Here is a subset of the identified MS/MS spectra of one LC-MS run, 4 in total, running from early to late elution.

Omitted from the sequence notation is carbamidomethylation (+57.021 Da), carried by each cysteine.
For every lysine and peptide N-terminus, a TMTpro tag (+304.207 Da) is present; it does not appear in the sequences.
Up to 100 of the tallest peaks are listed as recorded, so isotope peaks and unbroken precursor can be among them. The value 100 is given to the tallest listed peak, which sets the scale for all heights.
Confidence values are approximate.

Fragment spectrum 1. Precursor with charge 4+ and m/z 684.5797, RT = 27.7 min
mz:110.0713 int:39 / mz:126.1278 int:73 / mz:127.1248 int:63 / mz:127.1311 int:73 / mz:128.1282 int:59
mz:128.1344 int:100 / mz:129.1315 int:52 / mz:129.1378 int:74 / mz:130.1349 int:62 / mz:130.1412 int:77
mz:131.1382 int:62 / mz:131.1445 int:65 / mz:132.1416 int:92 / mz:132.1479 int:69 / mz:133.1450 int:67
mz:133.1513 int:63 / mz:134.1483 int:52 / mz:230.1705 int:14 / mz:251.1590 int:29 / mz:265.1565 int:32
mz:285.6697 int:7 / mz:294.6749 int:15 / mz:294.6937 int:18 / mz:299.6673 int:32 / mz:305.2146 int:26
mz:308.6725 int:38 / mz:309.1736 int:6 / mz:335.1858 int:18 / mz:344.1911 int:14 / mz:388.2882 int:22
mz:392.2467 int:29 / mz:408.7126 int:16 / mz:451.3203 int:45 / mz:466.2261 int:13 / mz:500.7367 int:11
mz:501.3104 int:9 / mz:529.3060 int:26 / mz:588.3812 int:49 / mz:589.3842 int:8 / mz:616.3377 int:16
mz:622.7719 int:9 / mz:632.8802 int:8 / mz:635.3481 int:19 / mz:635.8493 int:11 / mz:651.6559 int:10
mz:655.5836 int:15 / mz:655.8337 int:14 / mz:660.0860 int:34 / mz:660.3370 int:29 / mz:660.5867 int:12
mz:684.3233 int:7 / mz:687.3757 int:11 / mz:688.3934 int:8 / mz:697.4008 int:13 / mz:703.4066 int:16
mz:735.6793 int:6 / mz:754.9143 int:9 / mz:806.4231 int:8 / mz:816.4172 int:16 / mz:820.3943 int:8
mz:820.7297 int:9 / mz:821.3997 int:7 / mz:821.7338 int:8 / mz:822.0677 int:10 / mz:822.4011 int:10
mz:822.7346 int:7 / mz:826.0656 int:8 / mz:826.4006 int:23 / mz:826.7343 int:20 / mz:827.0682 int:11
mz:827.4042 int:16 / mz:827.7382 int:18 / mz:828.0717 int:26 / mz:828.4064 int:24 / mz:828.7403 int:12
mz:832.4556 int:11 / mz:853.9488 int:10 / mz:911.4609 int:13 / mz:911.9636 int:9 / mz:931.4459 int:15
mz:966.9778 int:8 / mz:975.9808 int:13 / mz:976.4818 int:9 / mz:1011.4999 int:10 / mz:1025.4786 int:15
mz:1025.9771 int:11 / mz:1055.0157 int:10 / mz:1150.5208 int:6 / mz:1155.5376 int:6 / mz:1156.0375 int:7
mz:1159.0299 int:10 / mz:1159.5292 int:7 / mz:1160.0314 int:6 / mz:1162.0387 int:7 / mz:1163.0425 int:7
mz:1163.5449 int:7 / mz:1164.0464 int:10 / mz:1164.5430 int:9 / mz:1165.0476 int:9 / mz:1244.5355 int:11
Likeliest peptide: SHSAEDS(+79.97)EDEKEDHK
P(correct): 0.99
Mods: phosphorylation on S7
Calculated monoisotopic mass: 2734.2905 Da
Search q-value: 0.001
Protein's organism: Homo sapiens
Observed mass: 2734.290 Da
Ion assignments: 110.07 -> imm(H), 126.13 -> reporter, 127.12 -> reporter, 127.13 -> reporter, 128.13 -> reporter, 128.13 -> reporter, 129.13 -> reporter, 129.14 -> reporter, 130.13 -> reporter, 130.14 -> reporter, 131.14 -> reporter, 131.14 -> reporter, 132.14 -> reporter, 132.15 -> reporter, 133.15 -> reporter, 133.15 -> reporter, 134.15 -> reporter, 265.16 -> b2++, 294.69 -> y2++, 299.67 -> b3-H2O++, 305.21 -> cleaved tag, 308.67 -> b3++, 309.17 -> b3++ M+1, 335.19 -> b4-H2O++, 344.19 -> b4++, 392.25 -> b1, 408.71 -> b5++, 451.32 -> y1, 466.23 -> b6++, 500.74 -> b7-H3PO4++, 501.31 -> a2, 529.31 -> b2, 588.38 -> y2, 589.38 -> y2 M+1, 616.34 -> b3, 622.77 -> b9-H3PO4++, 632.88 -> y5++, 660.09 -> parent-H3PO4++++, 660.34 -> parent-H3PO4++++ M+1, 660.59 -> parent-H3PO4++++ M+2, 687.38 -> b4, 688.39 -> y6-H2O++, 697.40 -> y6++, 703.41 -> y3, 754.91 -> y7++, 806.42 -> int EDEK, 816.42 -> b5, 832.46 -> y4, 853.95 -> y9-H3PO4++, 911.46 -> y10-H3PO4++, 911.96 -> y10-H3PO4++ M+1, 931.45 -> b6, 975.98 -> y11-H3PO4++, 976.48 -> y11-H3PO4++ M+1, 1011.50 -> y12-H3PO4++, 1025.48 -> b13-H3PO4++, 1025.98 -> b13-H3PO4++ M+1, 1055.02 -> y13-H3PO4++, 1244.54 -> b9-H3PO4

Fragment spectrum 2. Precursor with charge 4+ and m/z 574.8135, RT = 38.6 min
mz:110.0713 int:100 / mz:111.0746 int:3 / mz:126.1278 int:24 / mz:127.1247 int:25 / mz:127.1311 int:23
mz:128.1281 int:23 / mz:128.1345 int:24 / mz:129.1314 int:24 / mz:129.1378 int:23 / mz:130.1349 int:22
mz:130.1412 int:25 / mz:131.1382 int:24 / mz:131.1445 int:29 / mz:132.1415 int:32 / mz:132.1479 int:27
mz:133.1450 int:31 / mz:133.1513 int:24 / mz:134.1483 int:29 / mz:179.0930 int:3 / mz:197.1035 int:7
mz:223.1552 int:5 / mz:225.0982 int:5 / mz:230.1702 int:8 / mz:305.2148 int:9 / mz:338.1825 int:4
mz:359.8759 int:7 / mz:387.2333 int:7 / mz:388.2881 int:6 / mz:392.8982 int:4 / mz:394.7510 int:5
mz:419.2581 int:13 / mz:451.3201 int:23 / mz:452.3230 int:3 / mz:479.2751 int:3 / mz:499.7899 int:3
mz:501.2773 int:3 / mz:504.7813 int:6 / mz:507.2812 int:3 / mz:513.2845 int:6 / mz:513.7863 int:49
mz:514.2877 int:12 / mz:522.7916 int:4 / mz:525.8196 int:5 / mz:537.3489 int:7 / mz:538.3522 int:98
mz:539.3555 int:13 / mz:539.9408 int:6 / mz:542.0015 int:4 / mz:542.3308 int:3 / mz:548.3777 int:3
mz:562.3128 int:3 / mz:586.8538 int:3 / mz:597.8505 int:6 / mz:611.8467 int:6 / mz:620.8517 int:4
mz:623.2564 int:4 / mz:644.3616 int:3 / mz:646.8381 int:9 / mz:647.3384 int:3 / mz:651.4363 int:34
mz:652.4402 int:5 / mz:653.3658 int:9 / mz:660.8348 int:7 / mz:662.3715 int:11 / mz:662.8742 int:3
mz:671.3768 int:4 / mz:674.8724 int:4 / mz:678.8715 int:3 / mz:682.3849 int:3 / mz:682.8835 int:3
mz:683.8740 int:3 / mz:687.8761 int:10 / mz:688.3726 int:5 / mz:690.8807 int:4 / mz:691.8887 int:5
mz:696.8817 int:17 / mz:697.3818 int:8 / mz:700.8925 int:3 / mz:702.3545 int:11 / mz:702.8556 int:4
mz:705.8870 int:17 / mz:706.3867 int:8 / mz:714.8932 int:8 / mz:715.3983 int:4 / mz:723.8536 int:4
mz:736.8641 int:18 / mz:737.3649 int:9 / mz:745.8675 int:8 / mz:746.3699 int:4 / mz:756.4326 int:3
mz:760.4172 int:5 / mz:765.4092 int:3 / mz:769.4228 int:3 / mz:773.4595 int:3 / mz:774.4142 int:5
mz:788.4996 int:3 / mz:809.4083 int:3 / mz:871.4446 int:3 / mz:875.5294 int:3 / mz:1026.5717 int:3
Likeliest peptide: NPTRPSS(+79.97)PVTSHISK
P(correct): 0.95
Mods: phosphorylation on S7
Calculated monoisotopic mass: 2295.2233 Da
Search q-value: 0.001
Protein's organism: Homo sapiens
Observed mass: 2295.225 Da
Ion assignments: 110.07 -> imm(H), 111.07 -> imm(H) M+1, 126.13 -> reporter, 127.12 -> reporter, 127.13 -> reporter, 128.13 -> reporter, 128.13 -> reporter, 129.13 -> reporter, 129.14 -> reporter, 130.13 -> reporter, 130.14 -> reporter, 131.14 -> reporter, 131.14 -> reporter, 132.14 -> reporter, 132.15 -> reporter, 133.15 -> reporter, 133.15 -> reporter, 134.15 -> reporter, 197.10 -> int SH-CO, 225.10 -> int SH, 305.21 -> cleaved tag, 338.18 -> int SHI, 387.23 -> b4++, 394.75 -> y4++, 419.26 -> b1, 451.32 -> y1, 452.32 -> y1 M+1, 479.28 -> b6++, 513.79 -> b7-H3PO4++, 514.29 -> b7-H3PO4++ M+1, 538.35 -> y2, 539.36 -> y2 M+1, 562.31 -> b8-H3PO4++, 586.85 -> y8++, 611.85 -> b9-H3PO4++, 651.44 -> y3, 652.44 -> y3 M+1, 660.83 -> b9++, 662.37 -> b10-H3PO4++, 662.87 -> b10-H3PO4++ M+1, 702.35 -> b10-H2O++, 702.86 -> b10-H2O++ M+1, 705.89 -> b11-H3PO4++, 706.39 -> b11-H3PO4++ M+1, 745.87 -> b11-H2O++, 746.37 -> b11-H2O++ M+1, 756.43 -> b4-NH3, 773.46 -> b4, 774.41 -> b12-H3PO4++, 788.50 -> y4, 875.53 -> y5, 1026.57 -> b7-H3PO4

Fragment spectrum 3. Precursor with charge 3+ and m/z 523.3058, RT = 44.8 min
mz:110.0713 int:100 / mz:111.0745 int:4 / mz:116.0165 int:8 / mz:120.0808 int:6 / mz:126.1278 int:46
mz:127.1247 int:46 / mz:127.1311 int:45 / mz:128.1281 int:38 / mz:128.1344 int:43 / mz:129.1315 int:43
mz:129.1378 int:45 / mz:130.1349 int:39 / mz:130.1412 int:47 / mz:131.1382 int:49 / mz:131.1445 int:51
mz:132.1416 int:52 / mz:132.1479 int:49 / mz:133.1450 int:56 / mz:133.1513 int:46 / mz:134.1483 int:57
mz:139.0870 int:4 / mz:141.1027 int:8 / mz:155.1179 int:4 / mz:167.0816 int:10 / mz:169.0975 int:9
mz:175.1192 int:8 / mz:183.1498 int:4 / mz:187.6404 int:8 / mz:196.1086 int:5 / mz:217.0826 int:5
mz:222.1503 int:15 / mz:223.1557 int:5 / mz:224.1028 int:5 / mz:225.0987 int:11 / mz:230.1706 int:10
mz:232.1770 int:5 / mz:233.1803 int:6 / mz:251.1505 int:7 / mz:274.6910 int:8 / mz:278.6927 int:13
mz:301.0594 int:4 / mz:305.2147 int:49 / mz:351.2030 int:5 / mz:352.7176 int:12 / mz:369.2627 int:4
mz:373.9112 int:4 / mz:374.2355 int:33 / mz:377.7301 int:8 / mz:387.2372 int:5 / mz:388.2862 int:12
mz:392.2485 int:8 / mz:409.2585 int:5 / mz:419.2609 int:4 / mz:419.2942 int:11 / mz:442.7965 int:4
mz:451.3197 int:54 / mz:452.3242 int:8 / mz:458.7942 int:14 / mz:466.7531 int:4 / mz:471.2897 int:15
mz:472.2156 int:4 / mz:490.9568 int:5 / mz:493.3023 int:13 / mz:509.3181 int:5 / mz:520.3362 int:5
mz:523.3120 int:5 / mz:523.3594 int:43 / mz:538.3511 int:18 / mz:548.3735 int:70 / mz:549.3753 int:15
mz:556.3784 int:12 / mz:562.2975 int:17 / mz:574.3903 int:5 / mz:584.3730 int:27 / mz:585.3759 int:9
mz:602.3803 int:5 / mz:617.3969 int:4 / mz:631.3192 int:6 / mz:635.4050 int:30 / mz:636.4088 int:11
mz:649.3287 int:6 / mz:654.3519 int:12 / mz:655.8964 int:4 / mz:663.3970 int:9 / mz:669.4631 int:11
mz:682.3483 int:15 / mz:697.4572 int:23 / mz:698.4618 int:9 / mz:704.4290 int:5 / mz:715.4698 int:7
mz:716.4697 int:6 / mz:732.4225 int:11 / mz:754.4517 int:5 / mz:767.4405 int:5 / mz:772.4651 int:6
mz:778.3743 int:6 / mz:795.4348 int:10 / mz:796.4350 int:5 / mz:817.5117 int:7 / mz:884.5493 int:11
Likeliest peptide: S(+79.97)PIIHSPK as its M+1 isotope
P(correct): 0.99
Mods: phosphorylation on S1
Calculated monoisotopic mass: 1565.8828 Da
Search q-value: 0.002
Protein's organism: Homo sapiens
Observed mass: 1566.896 Da (M+1 peak)
Ion assignments: 110.07 -> imm(H), 111.07 -> imm(H) M+1, 126.13 -> reporter, 127.12 -> reporter, 127.13 -> reporter, 128.13 -> reporter, 128.13 -> reporter, 129.13 -> reporter, 129.14 -> reporter, 130.13 -> reporter, 130.14 -> reporter, 131.14 -> reporter, 131.14 -> reporter, 132.14 -> reporter, 132.15 -> reporter, 133.15 -> reporter, 133.15 -> reporter, 134.15 -> reporter, 223.16 -> int IH-CO, 225.10 -> int HS, 251.15 -> int IH, 274.69 -> y2++, 305.21 -> cleaved tag, 377.73 -> y4-H2O++, 451.32 -> y1, 452.32 -> y1 M+1, 466.75 -> b5++, 471.29 -> b2-H3PO4, 472.22 -> b1, 548.37 -> y2, 549.38 -> y2 M+1, 584.37 -> b3-H3PO4, 585.38 -> b3-H3PO4 M+1, 617.40 -> y3-H2O, 635.41 -> y3, 636.41 -> y3 M+1, 654.35 -> a3, 682.35 -> b3, 697.46 -> b4-H3PO4, 698.46 -> b4-H3PO4 M+1, 754.45 -> y4-H2O, 767.44 -> a4, 772.47 -> y4, 795.43 -> b4, 796.44 -> b4 M+1

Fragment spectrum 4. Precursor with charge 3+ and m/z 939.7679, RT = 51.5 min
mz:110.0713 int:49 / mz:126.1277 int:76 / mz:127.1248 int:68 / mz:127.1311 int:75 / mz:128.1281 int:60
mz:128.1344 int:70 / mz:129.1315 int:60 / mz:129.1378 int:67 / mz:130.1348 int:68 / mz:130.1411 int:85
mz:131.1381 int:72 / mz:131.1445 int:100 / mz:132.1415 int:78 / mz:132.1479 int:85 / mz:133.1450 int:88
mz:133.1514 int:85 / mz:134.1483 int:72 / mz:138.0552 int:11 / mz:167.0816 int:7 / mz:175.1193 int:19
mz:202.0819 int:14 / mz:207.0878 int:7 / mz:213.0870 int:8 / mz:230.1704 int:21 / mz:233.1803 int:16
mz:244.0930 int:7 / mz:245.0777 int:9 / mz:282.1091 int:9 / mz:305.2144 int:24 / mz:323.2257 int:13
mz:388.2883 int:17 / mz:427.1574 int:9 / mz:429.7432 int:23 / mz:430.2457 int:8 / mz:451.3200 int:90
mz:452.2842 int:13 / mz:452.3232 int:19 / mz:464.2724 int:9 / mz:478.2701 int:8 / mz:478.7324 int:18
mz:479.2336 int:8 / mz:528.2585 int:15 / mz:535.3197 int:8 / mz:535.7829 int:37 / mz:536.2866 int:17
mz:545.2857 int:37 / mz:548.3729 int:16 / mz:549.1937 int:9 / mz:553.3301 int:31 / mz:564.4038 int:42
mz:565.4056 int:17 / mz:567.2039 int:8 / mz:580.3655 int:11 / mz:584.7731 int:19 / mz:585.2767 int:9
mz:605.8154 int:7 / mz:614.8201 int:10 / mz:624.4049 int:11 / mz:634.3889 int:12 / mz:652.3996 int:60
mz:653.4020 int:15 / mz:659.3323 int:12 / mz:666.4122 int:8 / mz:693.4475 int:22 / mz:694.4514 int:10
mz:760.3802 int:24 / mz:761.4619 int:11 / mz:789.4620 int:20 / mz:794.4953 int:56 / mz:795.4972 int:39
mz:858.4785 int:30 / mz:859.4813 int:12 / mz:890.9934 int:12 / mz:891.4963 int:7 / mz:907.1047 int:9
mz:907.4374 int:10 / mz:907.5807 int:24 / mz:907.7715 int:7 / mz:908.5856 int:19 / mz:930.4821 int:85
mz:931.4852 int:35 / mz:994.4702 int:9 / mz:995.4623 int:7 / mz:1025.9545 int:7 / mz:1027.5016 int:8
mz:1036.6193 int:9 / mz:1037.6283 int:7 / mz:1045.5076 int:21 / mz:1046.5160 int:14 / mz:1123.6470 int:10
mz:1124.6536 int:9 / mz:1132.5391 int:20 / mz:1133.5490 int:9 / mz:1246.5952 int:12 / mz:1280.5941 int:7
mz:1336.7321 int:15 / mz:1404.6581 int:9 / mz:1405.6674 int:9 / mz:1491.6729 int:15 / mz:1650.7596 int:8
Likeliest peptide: FTVHS(+79.97)PDASSGTNSN(+0.98)GITNPCIR
P(correct): 0.90
Mods: phosphorylation on S5 and deamidation on N15
Calculated monoisotopic mass: 2816.2761 Da
Protein's organism: Homo sapiens
Observed mass: 2816.282 Da
Ion assignments: 110.07 -> imm(H), 126.13 -> reporter, 127.12 -> reporter, 127.13 -> reporter, 128.13 -> reporter, 128.13 -> reporter, 129.13 -> reporter, 129.14 -> reporter, 130.13 -> reporter, 130.14 -> reporter, 131.14 -> reporter, 131.14 -> reporter, 132.14 -> reporter, 132.15 -> reporter, 133.15 -> reporter, 133.15 -> reporter, 134.15 -> reporter, 175.12 -> y1, 202.08 -> int NS, 213.09 -> int PD, 305.21 -> cleaved tag, 429.74 -> b5-H3PO4++, 430.25 -> b5-H3PO4++ M+1, 452.28 -> b1, 478.27 -> b6-H3PO4++, 478.73 -> b5++, 479.23 -> b5++ M+1, 528.26 -> y4-NH3, 535.32 -> b2-H2O, 535.78 -> b7-H3PO4++, 536.29 -> b7-H3PO4++ M+1, 545.29 -> y4, 553.33 -> b2, 584.77 -> b7++, 585.28 -> b7++ M+1, 614.82 -> b9-H3PO4++, 624.40 -> a3, 634.39 -> b3-H2O, 652.40 -> b3, 653.40 -> b3 M+1, 659.33 -> y5, 760.38 -> y6, 761.46 -> a4, 789.46 -> b4, 858.48 -> b5-H3PO4, 859.48 -> b5-H3PO4 M+1, 907.10 -> parent-H3PO4+++, 907.44 -> parent-H3PO4+++ M+1, 907.77 -> parent-H3PO4+++ M+2, 930.48 -> y8, 931.49 -> y8 M+1, 1027.50 -> y9-H2O, 1045.51 -> y9, 1046.52 -> y9 M+1, 1132.54 -> y10, 1133.55 -> y10 M+1, 1246.60 -> y11, 1404.66 -> y13, 1405.67 -> y13 M+1, 1491.67 -> y14

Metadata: Biological source: Homo sapiens. The study asks how 3D spheroid culture, which mimics malignant peritoneal effusion, changes the proteome and phosphoproteome of high grade endometrial carcinoma cells, and whether the kinase MAPK14 (p38a) is needed for these changes. Wild type and MAPK14 knockout HEC-50B cells were grown as 2D monolayers or 3D spheroids for 12 days in biological triplicate, then TMTpro 16plex labelled and pooled. These runs are the phosphopeptide-enriched fractions of the pooled plex. CSK lysis, reduction/alkylation, LysC/trypsin digestion, TMTpro 16plex labelling, pooling, high pH reversed-phase fractionation, Fe-NTA phosphopeptide enrichment; nanoLC on Aurora C18, 100 min gradient, Orbitrap Exploris 480 turboTMTpro, HCD. Cleaved with trypsin. Mass spectrometer Orbitrap Exploris 480, fragmentation HCD.